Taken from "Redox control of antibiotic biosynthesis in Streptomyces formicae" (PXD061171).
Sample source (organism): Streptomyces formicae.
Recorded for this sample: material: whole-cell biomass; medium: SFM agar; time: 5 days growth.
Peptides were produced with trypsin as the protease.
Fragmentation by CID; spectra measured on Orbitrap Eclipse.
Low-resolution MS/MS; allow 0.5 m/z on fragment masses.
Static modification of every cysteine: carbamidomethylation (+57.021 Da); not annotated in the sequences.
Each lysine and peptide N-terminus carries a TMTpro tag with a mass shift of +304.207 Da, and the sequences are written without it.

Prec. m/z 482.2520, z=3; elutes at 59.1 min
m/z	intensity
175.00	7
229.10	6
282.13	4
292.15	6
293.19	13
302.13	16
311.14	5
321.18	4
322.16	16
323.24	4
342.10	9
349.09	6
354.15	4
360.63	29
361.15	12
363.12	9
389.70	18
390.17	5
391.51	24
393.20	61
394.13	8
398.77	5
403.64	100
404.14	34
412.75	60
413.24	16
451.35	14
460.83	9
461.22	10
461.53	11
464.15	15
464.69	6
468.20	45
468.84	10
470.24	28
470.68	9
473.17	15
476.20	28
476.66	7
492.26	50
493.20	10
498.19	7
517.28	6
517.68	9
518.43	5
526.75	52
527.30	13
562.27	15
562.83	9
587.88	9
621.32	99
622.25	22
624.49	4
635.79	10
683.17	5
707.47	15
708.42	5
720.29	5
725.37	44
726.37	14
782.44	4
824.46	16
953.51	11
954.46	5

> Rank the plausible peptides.
FDGTVEVAM(+15.99)R
ID confidence: secure

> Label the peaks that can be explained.
175.00 = y1, 302.13 = y5-H2O(2+), 311.14 = y5(2+), 322.16 = y2, 360.63 = y6(2+), 393.20 = y3, 394.13 = y3 13C, 403.64 = b5-H2O(2+), 412.75 = b5(2+), 468.20 = b6-H2O(2+), 492.26 = y4, 493.20 = y4 13C, 526.75 = b7(2+), 562.27 = b8(2+), 621.32 = y5, 622.25 = y5 13C, 635.79 = b9(2+), 707.47 = b4-H2O, 708.42 = b4-H2O 13C, 720.29 = y6, 725.37 = b4, 726.37 = b4 13C, 824.46 = b5, 953.51 = b6, 954.46 = b6 13C

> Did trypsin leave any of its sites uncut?
None present.